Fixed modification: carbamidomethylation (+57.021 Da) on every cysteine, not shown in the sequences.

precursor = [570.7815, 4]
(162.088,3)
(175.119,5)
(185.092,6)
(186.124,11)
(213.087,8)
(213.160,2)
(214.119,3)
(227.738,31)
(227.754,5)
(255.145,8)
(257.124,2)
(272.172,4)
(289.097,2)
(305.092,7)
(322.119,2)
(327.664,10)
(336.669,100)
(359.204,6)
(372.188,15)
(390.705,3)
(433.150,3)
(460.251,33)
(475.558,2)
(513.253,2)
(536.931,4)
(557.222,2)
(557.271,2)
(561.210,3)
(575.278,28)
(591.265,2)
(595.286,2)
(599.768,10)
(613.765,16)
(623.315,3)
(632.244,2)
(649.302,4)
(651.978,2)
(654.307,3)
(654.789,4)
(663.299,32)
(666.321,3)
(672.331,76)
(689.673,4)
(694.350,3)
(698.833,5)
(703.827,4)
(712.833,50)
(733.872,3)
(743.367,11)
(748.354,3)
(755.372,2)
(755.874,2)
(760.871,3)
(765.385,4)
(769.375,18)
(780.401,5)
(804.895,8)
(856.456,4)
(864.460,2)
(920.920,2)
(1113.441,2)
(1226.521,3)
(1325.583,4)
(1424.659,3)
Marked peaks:
336.669,y_6++
672.331,y_6
712.833,b_14++
460.251,y_4
663.299,b_13++
575.278,y_5
769.375,b_15++
613.765,b_12++
372.188,y_7++
743.367,y_7
327.664,y_6-H2O++
255.145,y_2-NH3
213.087,internal PD
804.895,b_16++
305.092,b_3
185.092,internal SP
359.204,y_3
175.119,y_1
654.789,b_13-NH3++
272.172,y_2
1325.583,b_13
856.456,y_8
703.827,b_14-H2O++
1226.521,b_12
561.210,b_5
1424.659,b_14
433.150,b_4
289.097,internal CQ
1113.441,b_11
213.160,internal LV
632.244,b_6
557.271,y_5-H2O
557.222,b_11++
257.124,internal QQ
Candidate peptides:
#1 SGCQQAASEHGLVVIAPDTSPR: 99%
Modified residues: only the fixed ones
Elemental formula: C94H154N30O34S
Calculated monoisotopic mass: 2279.0964 Da
Mass error: +0.2 ppm
Matched intensity: 78%
Backbone bonds with an ion: 15 of 21
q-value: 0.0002
Precursor neutral mass: 2279.097 Da

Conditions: The digest was prepared with trypsin. Peptides were fragmented with HCD.